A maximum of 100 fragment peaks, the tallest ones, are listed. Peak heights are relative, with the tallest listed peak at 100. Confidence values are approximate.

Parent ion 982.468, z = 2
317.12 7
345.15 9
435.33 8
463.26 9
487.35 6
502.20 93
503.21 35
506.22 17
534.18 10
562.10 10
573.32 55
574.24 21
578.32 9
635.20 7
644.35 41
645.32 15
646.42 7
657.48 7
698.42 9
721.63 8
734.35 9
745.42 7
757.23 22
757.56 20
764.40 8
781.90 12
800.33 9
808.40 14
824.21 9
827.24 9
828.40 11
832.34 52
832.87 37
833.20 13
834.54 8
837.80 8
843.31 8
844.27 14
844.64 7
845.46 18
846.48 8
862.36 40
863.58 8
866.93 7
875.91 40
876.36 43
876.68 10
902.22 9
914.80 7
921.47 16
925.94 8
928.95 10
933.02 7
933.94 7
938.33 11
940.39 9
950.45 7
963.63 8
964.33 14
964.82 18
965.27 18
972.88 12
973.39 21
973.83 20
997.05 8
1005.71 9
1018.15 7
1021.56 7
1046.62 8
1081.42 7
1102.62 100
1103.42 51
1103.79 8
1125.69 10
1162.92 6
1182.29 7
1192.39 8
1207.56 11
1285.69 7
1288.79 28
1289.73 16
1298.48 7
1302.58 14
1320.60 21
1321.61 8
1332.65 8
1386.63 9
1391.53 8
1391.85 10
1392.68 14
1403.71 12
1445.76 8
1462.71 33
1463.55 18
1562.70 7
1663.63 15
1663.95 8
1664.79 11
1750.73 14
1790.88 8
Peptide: NVSPYDGEPTFLAAPTER (firm)
Modifications: none | Explained intensity: 50% | Cleavages seen: 9 of 17 | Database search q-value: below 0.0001 | Observed mass: 1962.921 Da | Order not shown by the fragments: N1-V2, P4-Y5, G7-E8, P9-F11, P15-R18
What each peak is: y4 502.20; y5 573.32; y6 644.35; y7 757.56; y10 1102.62; y12 1288.79; y13 1403.71; y15 1663.95; y15(2+) 832.34; y16 1750.73; y16(2+) 876.36; b8 862.36; b11 1207.56; b12 1320.60; b13 1391.53; b14 1462.71; y13-NH3 1386.63; y16-H2O(2+) 866.93; b8-H2O 844.27; b8-NH3 845.46; b12-H2O 1302.58; b14-NH3 1445.76; p-H2O(2+) 973.39; y4+i 503.21; y5+i 574.24; y6+i 645.32; b8-NH3+i 846.48; y12+i 1289.73; b12+i 1321.61; b14+i 1463.55

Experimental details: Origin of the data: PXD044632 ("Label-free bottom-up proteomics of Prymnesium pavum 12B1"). Species: Prymnesium parvum. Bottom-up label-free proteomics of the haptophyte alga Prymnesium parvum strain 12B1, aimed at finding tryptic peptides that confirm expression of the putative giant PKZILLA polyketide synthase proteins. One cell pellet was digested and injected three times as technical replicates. Conditions of this sample: strain: 12B1; material: lyophilized cell pellet; extract: tryptic peptides (urea/SDS lysate). The enzyme used for digestion was trypsin. Acquisition details: instrument Orbitrap Fusion, fragmentation CID. Fragment tolerance: 0.5 m/z.